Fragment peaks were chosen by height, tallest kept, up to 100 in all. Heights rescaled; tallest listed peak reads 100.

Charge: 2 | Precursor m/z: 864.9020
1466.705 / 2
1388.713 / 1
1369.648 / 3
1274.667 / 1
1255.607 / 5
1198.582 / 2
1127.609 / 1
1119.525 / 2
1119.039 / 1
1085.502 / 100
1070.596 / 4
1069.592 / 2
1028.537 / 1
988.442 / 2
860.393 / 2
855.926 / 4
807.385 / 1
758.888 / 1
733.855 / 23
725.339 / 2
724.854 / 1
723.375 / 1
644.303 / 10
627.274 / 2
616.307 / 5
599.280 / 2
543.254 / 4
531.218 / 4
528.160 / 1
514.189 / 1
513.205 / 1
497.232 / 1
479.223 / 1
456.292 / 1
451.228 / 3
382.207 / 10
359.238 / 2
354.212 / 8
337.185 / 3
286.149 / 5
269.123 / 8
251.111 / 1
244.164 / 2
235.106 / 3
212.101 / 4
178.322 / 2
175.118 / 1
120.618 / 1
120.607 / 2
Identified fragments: y1 at 175.118 | y3 at 359.238 | y7 at 860.393 | y8 at 988.442 | y9 at 1085.502 | y9^2 at 543.254 | y10 at 1198.582 | y11 at 1255.607 | y12 at 1369.648 | y13 at 1466.705 | y13^2 at 733.855 | y14^2 at 807.385 | b5 at 531.218 | b6 at 644.303 | y13-18^2 at 724.854 | y13-17^2 at 725.339 | b5-18 at 513.205 | b5-17 at 514.189 | b6-17 at 627.274 | a2 at 235.106 | a6 at 616.307 | int(PN) at 212.101 | int(PNG) at 269.123 | int(PNGI) at 382.207
Potential peptides:
1) DFPNGIPQC[Nethylmaleimide]GTDALR, probability 0.99
Matched intensity: 79%
Backbone bonds with an ion: 10 of 14
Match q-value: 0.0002
Residues whose order the peaks leave open: C9-D12, A13-L14

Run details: Species listed for the study: Yarrowia lipolytica and Rhodotorula toruloides. The sample: strain: IFO0880; material: cells; method: label-free data-dependent acquisition, Orbitrap Fusion Lumos. Proteins were subjected to digestion with trypsin. The spectra were recorded with HCD fragmentation.